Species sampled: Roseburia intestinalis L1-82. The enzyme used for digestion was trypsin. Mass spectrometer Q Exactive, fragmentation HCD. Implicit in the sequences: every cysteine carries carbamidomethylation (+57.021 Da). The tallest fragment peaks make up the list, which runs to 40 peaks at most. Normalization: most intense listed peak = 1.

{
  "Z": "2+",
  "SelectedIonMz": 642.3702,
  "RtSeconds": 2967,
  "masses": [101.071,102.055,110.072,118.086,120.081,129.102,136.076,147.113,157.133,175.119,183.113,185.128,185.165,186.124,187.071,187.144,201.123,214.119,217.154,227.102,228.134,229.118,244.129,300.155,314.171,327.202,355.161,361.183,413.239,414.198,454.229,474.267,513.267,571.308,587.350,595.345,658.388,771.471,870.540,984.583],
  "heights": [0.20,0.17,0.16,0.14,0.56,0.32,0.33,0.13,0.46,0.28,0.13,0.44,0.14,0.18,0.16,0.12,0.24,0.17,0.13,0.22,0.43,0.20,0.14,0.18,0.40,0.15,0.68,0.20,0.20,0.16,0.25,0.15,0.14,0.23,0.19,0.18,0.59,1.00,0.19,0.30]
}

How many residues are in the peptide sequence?
It contains 12 residues.

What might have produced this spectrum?
ADINVIALIGER (prob. 99%)

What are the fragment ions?
y1+ +R = 175.119; y3+ +GE = 361.183; y4+ +I = 474.267; y5+ +L = 587.350; y6+ +A = 658.388; y7+ +I = 771.471; y8+ +V = 870.540; y9+ +N = 984.583; b2+ +AD = 187.071; b3+ +I = 300.155; b4+ +N = 414.198; b5+ +V = 513.267; int(INV) = 327.202; int(LIGE) = 413.239; imm. E = 102.055

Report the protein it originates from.
ATP synthase YscN (fliI, C7GBV9), residues 183 to 194.